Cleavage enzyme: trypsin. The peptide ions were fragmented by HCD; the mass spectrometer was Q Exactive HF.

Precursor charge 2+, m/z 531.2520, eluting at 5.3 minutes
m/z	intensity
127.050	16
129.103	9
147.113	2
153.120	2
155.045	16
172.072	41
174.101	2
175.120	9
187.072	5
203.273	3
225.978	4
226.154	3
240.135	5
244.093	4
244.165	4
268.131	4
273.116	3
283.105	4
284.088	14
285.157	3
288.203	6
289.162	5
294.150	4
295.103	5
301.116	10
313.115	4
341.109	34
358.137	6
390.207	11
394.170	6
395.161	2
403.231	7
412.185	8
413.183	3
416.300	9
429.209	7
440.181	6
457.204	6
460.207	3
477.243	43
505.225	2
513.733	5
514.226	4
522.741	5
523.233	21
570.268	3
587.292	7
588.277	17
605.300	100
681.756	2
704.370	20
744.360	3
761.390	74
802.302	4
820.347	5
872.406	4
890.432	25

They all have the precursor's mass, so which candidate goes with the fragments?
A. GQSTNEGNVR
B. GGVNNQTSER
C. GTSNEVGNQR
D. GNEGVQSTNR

D

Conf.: 0.99
Fragment matches: b2-17 at 155.045, b2 at 172.072, y1 at 175.120, int. EG at 187.072, int. NE at 244.093, a3 at 273.116, b3-18 at 283.105, b3-17 at 284.088, int. GVQ at 285.157, y2 at 289.162, y5-18^2+ at 294.150, b3 at 301.116, b4-17 at 341.109, b4 at 358.137, y3 at 390.207, a5 at 429.209, b5-17 at 440.181, b5 at 457.204, y4 at 477.243, parent-17^2+ at 522.741, y5-18 at 587.292, y5-17 at 588.277, y5 at 605.300, y6 at 704.370, y7-17 at 744.360, y7 at 761.390, y8 at 890.432